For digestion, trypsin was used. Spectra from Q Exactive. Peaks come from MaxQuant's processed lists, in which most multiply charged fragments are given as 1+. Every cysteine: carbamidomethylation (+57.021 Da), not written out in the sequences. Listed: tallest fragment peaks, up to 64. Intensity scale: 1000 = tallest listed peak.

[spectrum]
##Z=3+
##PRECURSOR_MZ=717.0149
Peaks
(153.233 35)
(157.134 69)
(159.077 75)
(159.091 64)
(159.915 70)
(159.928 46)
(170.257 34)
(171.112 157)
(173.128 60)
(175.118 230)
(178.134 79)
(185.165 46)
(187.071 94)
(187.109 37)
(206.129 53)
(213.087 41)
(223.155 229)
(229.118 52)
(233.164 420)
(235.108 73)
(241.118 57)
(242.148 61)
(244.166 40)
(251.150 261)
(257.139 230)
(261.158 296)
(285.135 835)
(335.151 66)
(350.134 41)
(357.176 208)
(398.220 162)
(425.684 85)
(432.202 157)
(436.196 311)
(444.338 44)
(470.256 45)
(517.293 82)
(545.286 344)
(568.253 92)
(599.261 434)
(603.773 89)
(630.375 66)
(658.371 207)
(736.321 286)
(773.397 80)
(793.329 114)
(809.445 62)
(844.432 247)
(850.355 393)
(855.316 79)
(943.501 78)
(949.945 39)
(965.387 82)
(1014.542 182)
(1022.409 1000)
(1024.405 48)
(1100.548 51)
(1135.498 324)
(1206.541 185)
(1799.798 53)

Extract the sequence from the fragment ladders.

The precursor is at m/z 717.0149, its charge is 3+, and its neutral mass is 2148.023 Da.

Beginning at water plus a proton (19.018), read the y ions from the C-terminus:
y1 175.118: +156.100 = R
y2 335.151: +160.033 = C(+57.02)
y3 436.196: +101.045 = T
y4 599.261: +163.065 = Y
y5 736.321: +137.060 = H
y6 793.329: +57.008 = G
y7 850.355: +57.026 = G
y8 965.387: +115.032 = D
y9 1022.409: +57.022 = G
y10 1135.498: +113.089 = L/I
y11 1206.541: +71.043 = A
Going from the last y ion to the whole peptide (MH+): 942.49 = a stretch that the mass alone does not identify

b series, read from the N-terminus, beginning at a proton (1.007):
b2 261.158: +260.151 = a gap that could be F + L/I
b4 545.286: +284.128 = a gap that could be F + H
b5 658.371: +113.085 = L/I
b6 773.397: +115.026 = maybe D
b7 844.432: +71.035 = A
b8 943.501: +99.069 = V
b9 1014.542: +71.041 = A

Reading, N- to C-terminus: [260.151 Da][284.128 Da]L[115.026 Da]AVALGDGGHYTCR (unresolved stretches are given as masses). Each L may be isoleucine.

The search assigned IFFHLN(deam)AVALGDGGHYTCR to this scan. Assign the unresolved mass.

260.151 = IF (calculated 260.152)
284.128 = FH (calculated 284.127)
115.026 = N(deam) (calculated 115.027)
Total: 2148.021 Da calculated, 2148.023 Da from the precursor.

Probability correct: 99%
Interpreted peaks:
| m/z | ion |
|---|---|
| 1022.409 | y9 |
| 285.135 | internal-FH |
| 599.261 | y4 |
| 233.164 | a2 |
| 850.355 | y7 |
| 545.286 | b4 |
| 1135.498 | y10 |
| 436.196 | y3 |
| 261.158 | b2 |
| 736.321 | y5 |
| 251.150 | internal-HL |
| 844.432 | b7 |
| 175.118 | y1 |
| 257.139 | internal-FH-CO |
| 223.155 | internal-HL-CO |
| 357.176 | internal-N(deam)AVA |
| 658.371 | b5 |
| 1206.541 | y11 |
| 1014.542 | b9 |
| 398.220 | internal-FHL |
| 171.112 | internal-AV |
| 432.202 | internal-FFH |
| 793.329 | y6 |
| 187.071 | internal-N(deam)A |
| 568.253 | y10++ |
| 603.773 | y11++ |
| 425.684 | y7++ |
| 517.293 | a4 |
| 965.387 | y8 |
| 773.397 | b6 |
| 943.501 | b8 |
| 159.077 | internal-N(deam)A-CO |
| 335.151 | y2 |
| 630.375 | a5 |
| 242.148 | internal-AVA |
| 229.118 | internal-LN(deam) |